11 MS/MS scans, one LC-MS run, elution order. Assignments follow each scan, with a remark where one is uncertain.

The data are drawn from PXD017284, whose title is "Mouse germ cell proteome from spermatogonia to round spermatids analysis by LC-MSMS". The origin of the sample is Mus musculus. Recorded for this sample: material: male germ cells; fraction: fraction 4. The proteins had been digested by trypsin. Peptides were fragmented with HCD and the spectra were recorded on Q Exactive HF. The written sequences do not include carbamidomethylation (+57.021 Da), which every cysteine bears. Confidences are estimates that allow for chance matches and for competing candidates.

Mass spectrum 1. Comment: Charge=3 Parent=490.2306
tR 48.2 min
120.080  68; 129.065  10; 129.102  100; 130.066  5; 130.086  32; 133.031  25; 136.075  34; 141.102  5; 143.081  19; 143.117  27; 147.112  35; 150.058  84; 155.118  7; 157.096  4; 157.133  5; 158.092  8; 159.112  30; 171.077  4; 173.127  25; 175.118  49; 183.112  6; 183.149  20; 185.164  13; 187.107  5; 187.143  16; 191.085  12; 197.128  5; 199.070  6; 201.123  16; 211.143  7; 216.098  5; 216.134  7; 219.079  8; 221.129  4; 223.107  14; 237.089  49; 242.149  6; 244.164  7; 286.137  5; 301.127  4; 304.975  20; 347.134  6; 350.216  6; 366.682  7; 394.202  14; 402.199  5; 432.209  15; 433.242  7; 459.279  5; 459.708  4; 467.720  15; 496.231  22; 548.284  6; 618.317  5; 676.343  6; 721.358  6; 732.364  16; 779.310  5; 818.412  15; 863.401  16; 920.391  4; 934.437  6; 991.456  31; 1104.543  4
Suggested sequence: VLHHMGGMAGLQSM, very high
Fragment ions: 150.058: y1, 237.089: y2, 350.216: b3, 618.317: b5, 732.364: b7, 366.682: b7++, 863.401: b8, 432.209: b8++, 934.437: b9, 467.720: b9++, 991.456: b10, 496.231: b10++, 1104.543: b11, 219.079: y2-H2O, 347.134: y3-H2O, 185.164: a2, 242.149: AGL internal

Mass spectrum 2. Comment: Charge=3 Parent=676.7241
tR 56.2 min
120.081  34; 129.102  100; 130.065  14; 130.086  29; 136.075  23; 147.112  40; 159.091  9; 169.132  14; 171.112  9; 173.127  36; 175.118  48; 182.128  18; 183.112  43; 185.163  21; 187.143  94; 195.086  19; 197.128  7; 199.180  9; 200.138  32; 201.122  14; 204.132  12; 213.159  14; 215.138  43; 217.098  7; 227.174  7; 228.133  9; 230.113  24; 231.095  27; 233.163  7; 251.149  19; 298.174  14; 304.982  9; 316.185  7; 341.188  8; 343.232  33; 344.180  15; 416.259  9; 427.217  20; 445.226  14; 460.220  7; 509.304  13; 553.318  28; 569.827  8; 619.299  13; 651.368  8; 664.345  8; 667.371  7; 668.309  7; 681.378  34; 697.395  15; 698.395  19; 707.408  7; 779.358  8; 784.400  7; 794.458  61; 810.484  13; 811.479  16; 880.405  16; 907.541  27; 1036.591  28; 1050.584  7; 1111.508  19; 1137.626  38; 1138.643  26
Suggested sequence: QVSSLVLHIEEAHKLPVK selected as M+1, low
Fragment ions: 147.112: y1, 343.232: y3, 1050.584: y9, 707.408: y12++, 228.133: b2, 129.102: y1-H2O, 130.086: y1-NH3, 200.138: a2

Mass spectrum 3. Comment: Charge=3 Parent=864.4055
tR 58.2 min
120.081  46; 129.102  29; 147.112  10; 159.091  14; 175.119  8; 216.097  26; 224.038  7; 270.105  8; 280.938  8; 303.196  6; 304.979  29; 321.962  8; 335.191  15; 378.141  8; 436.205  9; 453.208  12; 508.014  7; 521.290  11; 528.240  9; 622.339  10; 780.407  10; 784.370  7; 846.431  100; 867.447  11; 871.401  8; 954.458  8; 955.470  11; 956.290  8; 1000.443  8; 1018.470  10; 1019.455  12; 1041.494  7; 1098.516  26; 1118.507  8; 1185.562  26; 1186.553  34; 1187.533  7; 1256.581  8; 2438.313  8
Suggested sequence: VEHSPFSSFVSQASGSSSSATSVTSK selected as M+3, very high
Fragment ions: 147.112: y1, 335.191: y3, 521.290: y5, 622.339: y6, 780.407: y8, 867.447: y9, 954.458: y10, 1041.494: y11, 1098.516: y12, 1185.562: y13, 1256.581: y14, 453.208: b4, 784.370: b7, 871.401: b8, 436.205: b8++, 1018.470: b9, 129.102: y1-H2O, 1000.443: b9-H2O, 1186.553: b11-H2O, 1118.507: b23-H2O++, 216.097: SQ internal, 120.081: imm. F

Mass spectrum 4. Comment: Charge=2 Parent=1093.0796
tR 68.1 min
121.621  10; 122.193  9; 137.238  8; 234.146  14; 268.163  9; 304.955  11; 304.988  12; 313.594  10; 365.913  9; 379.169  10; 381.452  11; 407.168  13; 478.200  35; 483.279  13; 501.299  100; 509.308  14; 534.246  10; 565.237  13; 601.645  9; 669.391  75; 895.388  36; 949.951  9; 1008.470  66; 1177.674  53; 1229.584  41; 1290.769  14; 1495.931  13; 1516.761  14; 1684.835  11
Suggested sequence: N(+0.98)GPHASSSGVLPLGLQPAPGLSK, high
Fragment ions: 234.146: y2, 501.299: y5, 669.391: y7, 1177.674: y12, 1290.769: y13, 407.168: b4, 478.200: b5, 565.237: b6, 895.388: b10, 1008.470: b11, 1516.761: b16, 1684.835: b18, 379.169: a4, 268.163: PLG internal, 509.308: PLGLQ internal

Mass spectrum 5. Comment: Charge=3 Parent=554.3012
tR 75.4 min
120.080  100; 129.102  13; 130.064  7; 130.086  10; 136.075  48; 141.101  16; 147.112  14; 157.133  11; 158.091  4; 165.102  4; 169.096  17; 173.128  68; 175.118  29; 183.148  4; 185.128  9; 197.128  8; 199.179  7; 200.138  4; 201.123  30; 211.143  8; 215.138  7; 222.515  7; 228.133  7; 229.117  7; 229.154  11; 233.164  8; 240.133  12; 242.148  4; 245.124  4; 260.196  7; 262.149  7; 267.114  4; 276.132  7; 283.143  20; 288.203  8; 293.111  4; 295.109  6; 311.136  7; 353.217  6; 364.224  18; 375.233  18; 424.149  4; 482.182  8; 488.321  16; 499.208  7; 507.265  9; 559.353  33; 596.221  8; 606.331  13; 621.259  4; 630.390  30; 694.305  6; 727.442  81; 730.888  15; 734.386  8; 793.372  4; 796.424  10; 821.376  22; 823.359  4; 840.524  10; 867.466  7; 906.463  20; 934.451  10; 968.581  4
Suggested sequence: SLEQNVQLPAALLSR with a sodium ion in place of a proton (+21.982 Da) (unlocalised), high
Fragment ions: 175.118: y1, 262.149: y2, 375.233: y3, 488.321: y4, 559.353: y5, 630.390: y6, 727.442: y7, 364.224: y7++, 840.524: y8, 968.581: y9, 730.888: y13++, 201.123: b2, 821.376: b7, 934.451: b8, 158.091: y1-NH3, 245.124: y2-NH3, 173.128: a2, 793.372: a7, 906.463: a8, 141.101: PA-CO internal, 157.133: AL-CO internal, 169.096: PA internal, 183.148: LP-CO internal, 185.128: AL internal, 200.138: VQ-CO internal, 211.143: LP internal, 228.133: VQ internal, 240.133: PAA internal, 242.148: QL internal, 353.217: LPAA internal

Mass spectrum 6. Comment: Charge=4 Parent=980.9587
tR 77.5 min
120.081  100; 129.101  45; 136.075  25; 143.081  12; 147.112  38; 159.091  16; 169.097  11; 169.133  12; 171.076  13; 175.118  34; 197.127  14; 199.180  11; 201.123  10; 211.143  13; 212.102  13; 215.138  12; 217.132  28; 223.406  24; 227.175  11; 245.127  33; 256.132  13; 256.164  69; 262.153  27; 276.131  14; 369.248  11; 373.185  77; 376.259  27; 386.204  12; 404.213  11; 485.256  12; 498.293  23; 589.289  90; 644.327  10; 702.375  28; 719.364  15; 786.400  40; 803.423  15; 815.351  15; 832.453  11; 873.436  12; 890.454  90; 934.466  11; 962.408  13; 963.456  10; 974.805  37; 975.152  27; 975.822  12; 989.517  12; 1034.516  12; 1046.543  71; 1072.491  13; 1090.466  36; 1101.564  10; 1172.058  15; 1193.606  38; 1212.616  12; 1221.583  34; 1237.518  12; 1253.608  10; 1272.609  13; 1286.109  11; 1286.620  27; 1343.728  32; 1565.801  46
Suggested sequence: NDNKNDNFQFGSSSGLTNPASSAPFQFGVSTLGQQEK selected as M+2, high
Fragment ions: 147.112: y1, 404.213: y3, 589.289: y5, 702.375: y6, 803.423: y7, 890.454: y8, 989.517: y9, 1046.543: y10, 1193.606: y11, 1565.801: y14, 962.408: b8, 1090.466: b9, 1237.518: b10, 129.101: y1-H2O, 386.204: y3-H2O, 786.400: y7-NH3, 873.436: y8-NH3, 169.097: PA internal, 197.127: LT-H2O internal, 212.102: NP internal, 215.138: LT internal, 217.132: PF-CO internal, 245.127: PF internal, 276.131: FQ internal, 373.185: PFQ internal, 120.081: imm. F

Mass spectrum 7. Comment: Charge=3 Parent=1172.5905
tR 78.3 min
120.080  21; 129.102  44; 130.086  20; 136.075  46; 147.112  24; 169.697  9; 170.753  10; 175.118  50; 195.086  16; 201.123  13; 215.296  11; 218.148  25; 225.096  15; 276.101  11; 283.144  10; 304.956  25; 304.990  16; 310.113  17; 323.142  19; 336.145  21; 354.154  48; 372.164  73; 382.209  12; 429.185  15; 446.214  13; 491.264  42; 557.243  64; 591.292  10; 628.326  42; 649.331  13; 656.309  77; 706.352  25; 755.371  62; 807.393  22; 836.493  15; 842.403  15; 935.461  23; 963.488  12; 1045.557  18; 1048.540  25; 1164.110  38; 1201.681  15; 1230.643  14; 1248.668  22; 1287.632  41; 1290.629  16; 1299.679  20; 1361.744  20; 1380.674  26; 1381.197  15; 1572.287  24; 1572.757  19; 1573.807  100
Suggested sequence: FSHGQVVSVDELRPFQDPDLSLLQTGSACLAK selected as M+1, very high
Fragment ions: 147.112: y1, 218.148: y2, 491.264: y4, 649.331: y6, 706.352: y7, 807.393: y8, 935.461: y9, 1048.540: y10, 1248.668: y12, 1361.744: y13, 1573.807: y15, 1287.632: y23++, 1380.674: y25++, 1572.287: y29++, 372.164: b3, 429.185: b4, 557.243: b5, 656.309: b6, 755.371: b7, 842.403: b8, 1290.629: b23++, 129.102: y1-H2O, 130.086: y1-NH3, 201.123: y2-NH3, 1230.643: y12-H2O, 354.154: b3-H2O, 195.086: HG internal, 225.096: SH internal, 323.142: HGQ internal, 120.080: imm. F

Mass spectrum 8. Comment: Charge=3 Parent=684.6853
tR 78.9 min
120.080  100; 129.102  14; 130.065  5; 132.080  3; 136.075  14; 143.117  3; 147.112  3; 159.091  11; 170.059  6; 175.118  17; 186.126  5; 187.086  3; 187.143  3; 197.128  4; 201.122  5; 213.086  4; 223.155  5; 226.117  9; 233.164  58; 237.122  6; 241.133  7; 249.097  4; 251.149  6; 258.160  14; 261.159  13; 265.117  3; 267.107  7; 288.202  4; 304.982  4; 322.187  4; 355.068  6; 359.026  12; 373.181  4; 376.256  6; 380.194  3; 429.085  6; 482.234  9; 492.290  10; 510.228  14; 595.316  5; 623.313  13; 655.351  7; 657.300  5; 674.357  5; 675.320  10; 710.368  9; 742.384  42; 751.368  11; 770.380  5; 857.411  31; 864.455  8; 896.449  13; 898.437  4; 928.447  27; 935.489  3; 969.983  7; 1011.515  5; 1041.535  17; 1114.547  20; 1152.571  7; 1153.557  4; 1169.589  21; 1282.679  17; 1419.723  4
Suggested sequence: LFGSVEHLQLAN(+0.98)SYGLFR, very high
Fragment ions: 175.118: y1, 322.187: y2, 492.290: y4, 655.351: y5, 742.384: y6, 857.411: y7, 928.447: y8, 1041.535: y9, 1169.589: y10, 1282.679: y11, 1419.723: y12, 710.368: y12++, 896.449: y16++, 969.983: y17++, 261.159: b2, 770.380: b7, 1011.515: b9, 1152.571: y10-NH3, 233.164: a2, 223.155: HL-CO internal, 249.097: EH-H2O internal, 251.149: HL internal, 267.107: EH internal, 120.080: imm. F, 136.075: imm. Y

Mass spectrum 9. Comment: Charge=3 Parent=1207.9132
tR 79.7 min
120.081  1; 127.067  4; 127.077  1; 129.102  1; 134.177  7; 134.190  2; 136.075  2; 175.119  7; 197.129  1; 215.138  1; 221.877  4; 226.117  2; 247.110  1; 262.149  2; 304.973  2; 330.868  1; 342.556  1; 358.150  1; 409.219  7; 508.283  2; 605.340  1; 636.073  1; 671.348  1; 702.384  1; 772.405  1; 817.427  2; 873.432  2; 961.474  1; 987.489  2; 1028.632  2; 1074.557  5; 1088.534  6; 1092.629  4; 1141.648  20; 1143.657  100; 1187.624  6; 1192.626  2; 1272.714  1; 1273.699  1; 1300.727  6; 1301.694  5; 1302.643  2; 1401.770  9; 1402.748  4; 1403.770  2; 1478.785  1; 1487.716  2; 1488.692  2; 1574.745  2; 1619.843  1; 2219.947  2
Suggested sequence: RLSFTPDGSLLLTPAGCMESGENVTNTTYVFSR selected as M+1, very high
Fragment ions: 175.119: y1, 262.149: y2, 409.219: y3, 508.283: y4, 671.348: y5, 772.405: y6, 873.432: y7, 987.489: y8, 1088.534: y9, 1487.716: y13, 1574.745: y14, 2219.947: y20, 605.340: b5, 702.384: b6, 817.427: b7, 961.474: b9, 1074.557: b10, 1187.624: b11, 1300.727: b12, 1401.770: b13, 226.117: PAG internal, 120.081: imm. F, 136.075: imm. Y

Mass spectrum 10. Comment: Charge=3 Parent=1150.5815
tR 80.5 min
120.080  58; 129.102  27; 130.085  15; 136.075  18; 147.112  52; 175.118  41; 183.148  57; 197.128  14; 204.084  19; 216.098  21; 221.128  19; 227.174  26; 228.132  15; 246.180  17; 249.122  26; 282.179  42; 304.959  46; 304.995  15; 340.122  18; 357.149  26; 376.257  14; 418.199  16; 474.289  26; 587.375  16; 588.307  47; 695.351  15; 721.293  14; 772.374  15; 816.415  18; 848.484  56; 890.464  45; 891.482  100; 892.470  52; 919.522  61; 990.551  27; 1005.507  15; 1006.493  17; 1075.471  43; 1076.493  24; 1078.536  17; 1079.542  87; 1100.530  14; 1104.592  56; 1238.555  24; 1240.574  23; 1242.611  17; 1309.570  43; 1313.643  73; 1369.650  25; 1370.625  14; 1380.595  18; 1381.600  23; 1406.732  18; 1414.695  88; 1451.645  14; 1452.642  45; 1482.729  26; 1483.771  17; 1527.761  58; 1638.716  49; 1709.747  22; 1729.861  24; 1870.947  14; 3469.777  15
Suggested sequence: LLLLHDADVNSQSATGNTALTYACAGGFIDIVK selected as M+1, very high
Fragment ions: 147.112: y1, 246.180: y2, 474.289: y4, 587.375: y5, 848.484: y8, 919.522: y9, 1079.542: y10, 1313.643: y12, 1414.695: y13, 1527.761: y14, 1870.947: y18, 227.174: b2, 891.482: b8, 990.551: b9, 1104.592: b10, 1406.732: b13, 129.102: y1-H2O, 130.085: y1-NH3, 695.351: b13-NH3++, 216.098: SQ internal, 120.080: imm. F, 136.075: imm. Y

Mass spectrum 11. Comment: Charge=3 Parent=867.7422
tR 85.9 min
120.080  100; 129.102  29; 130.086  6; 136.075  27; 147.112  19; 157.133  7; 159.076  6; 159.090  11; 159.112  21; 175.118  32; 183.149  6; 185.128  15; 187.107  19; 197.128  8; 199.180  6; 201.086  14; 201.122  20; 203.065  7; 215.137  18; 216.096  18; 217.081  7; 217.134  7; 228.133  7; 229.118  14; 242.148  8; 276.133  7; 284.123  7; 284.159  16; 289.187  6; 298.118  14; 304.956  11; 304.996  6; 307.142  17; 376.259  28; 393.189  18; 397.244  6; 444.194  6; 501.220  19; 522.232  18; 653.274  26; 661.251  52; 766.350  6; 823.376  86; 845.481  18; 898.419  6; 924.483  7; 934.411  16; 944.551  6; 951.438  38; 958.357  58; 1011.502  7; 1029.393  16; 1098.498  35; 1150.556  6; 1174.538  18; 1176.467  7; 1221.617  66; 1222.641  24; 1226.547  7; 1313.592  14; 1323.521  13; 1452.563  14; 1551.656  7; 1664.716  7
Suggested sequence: IASSVNWSDVDLSQFQGLMESMR selected as M+1, very high
Fragment ions: 175.118: y1, 393.189: y3, 522.232: y4, 653.274: y5, 766.350: y6, 823.376: y7, 951.438: y8, 1098.498: y9, 1226.547: y10, 1313.592: y11, 185.128: b2, 1174.538: b11, 934.411: y8-NH3, 157.133: a2, 120.080: imm. F, 159.090: imm. W